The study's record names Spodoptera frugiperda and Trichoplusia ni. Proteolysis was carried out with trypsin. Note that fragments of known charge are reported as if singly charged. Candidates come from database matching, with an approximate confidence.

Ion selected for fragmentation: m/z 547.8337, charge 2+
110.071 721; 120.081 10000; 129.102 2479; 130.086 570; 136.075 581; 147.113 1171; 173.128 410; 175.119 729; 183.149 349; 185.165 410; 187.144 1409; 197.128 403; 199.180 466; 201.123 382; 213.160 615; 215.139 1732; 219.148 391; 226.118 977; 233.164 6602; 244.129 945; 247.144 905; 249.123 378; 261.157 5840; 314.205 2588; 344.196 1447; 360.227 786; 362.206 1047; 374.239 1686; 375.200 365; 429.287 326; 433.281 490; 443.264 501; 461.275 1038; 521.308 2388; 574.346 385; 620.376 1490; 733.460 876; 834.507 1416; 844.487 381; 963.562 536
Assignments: 147.113 is y1 +K | 374.239 is y3 +IN | 521.308 is y4 +F | 620.376 is y5 +V | 733.460 is y6 +L | 261.157 is b2 +LF | 362.206 is b3 +T | 834.507 is b7 | 129.102 is y1-H2O | 130.086 is y1-NH3 | 244.129 is y2-NH3 | 963.562 is y8-H2O | 344.196 is b3-H2O | 233.164 is a2 | 185.165 is internal LV-CO | 187.144 is internal TL-CO | 197.128 is internal TL-H2O | 213.160 is internal LV | 215.139 is internal TL | 219.148 is internal VF-CO | 247.144 is internal VF | 249.123 is internal FT | 314.205 is internal TLV | 360.227 is internal LVF | 375.200 is internal FIN | 461.275 is internal FTLV | 120.081 is F immonium
Top hit: LFTLVFINK
Estimated confidence: 99%
Runners-up: -
Modifications: none | Theoretical neutral mass: 1093.6536 Da | Error: -0.7 ppm | Intensity explained: 88% | Cleavages seen: 7 of 8 | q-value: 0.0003 | Order not shown by the fragments: L1-F2